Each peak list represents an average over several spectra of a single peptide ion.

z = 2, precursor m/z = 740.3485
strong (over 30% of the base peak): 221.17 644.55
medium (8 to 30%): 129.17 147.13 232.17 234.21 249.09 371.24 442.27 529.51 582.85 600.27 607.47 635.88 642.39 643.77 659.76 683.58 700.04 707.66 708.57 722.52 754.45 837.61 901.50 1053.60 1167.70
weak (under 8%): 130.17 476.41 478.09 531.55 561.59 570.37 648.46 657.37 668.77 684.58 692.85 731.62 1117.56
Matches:
  TFNSEM(+15.99)ALQAHSK: 99%
PTMs: oxidation on M6
Calculated mass: 1478.6824 Da
Intensity explained: 36%
Protein match: Histone deacetylase HDT2 (HDT2, Q9M4U5)
Residues: 285-297
Species: Zea mays
Order not shown by the fragments: T1-F2, S4-E5
Assignments:
m/z 147.13: y1+ +K
m/z 234.21: y2+ +S
m/z 371.24: y3+ +H
m/z 442.27: y4+ +A
m/z 570.37: y5+ +Q
m/z 683.58: y6+ +L
m/z 754.45: y7+ +A
m/z 901.50: y8+ +M(+15.99)
m/z 1117.56: y10+ +SE
m/z 249.09: b2+ +TF
m/z 129.17: y1-H2O+
m/z 607.47: y11-H2O++
m/z 232.17: b2-NH3+
m/z 221.17: a2+
m/z 731.62: p-H2O++

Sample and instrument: The sample derives from Zea mays. Note that fragmentation was by HCD. MS2 resolution: low (0.5 m/z tolerance).